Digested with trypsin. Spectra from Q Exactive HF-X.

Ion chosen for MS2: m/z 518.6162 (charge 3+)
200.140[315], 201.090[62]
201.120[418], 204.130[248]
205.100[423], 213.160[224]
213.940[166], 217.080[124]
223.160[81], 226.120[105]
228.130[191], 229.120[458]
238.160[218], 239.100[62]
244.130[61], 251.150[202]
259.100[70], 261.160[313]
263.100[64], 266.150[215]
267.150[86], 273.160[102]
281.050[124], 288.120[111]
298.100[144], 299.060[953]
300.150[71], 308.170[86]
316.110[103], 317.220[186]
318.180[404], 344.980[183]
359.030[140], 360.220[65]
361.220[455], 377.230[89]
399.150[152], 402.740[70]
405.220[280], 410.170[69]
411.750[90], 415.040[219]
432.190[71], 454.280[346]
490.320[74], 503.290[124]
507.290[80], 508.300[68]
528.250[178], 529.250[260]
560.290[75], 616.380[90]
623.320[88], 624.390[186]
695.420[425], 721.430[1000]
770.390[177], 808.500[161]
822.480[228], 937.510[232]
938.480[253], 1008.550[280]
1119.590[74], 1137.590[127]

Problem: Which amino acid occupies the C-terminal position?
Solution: That is lysine (K).

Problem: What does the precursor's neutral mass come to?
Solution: Subtract 1.00728 from the m/z and multiply the result by 3: 1552.827 Da.

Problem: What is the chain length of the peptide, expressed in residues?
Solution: Residue count: 15.

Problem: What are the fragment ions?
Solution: {"721.430": "y7", "361.220": "y7++", "205.100": "b2", "318.180": "b3", "454.280": "y4", "1008.550": "y10", "937.510": "y9", "822.480": "y8", "317.220": "y3", "624.390": "y6", "1137.590": "y11", "288.120": "int ADT", "411.750": "y8++", "308.170": "int GIH", "560.290": "y11-H2O++", "1119.590": "y11-H2O", "402.740": "y8-H2O++"}

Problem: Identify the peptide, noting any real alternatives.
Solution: GFIVEADTPGIHIGK
Certainty: almost certain

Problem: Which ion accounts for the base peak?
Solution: m/z 721.430: y7, the last 7 residues (PGIHIGK), charge 1+.

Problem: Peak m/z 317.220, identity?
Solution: Peak m/z 317.220 -> y3: the last 3 residues (IGK), charge 1+.